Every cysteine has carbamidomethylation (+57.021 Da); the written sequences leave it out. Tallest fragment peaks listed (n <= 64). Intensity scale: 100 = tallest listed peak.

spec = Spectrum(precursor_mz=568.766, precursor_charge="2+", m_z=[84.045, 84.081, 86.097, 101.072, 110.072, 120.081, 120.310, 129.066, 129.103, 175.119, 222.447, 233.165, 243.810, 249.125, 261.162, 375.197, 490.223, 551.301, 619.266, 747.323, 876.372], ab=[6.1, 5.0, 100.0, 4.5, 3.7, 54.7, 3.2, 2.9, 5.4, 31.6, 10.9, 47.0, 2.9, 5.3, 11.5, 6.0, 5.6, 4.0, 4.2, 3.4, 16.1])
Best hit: IFEQEDAER
Posterior probability: 99%
Mods: none
Molecular formula: C48H73N13O19
Theoretical neutral mass: 1135.5146 Da
Explained intensity: 87%
Cleavages seen: 6 of 8
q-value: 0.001
Protein: Eukaryotic translation initiation factor 3 subunit B (PRT1, A0A8S9A3D2)
Protein's organism: Sordaria macrospora
Measured neutral mass: 1135.517 Da
Residues the ladder does not order: I1-F2, A7-E8
Peak labels:
mz,ion
175.119,y1 +R
375.197,y3 +AE
490.223,y4 +D
619.266,y5 +E
747.323,y6 +Q
876.372,y7 +E
261.162,b2 +IF
233.165,a2
84.045,imm. E-H2O
86.097,imm. L/I
101.072,imm. Q
120.081,imm. F

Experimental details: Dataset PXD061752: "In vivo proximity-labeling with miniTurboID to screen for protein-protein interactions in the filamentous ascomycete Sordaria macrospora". Sample from Sordaria macrospora. Sample details: material: mycelium, biotin affinity-enriched proteins; medium: Biomalt maize medium. The proteins were cleaved with trypsin. The data come from Q Exactive HF. Processing: isotope clusters collapsed and converted to charge 1; other peaks left as measured.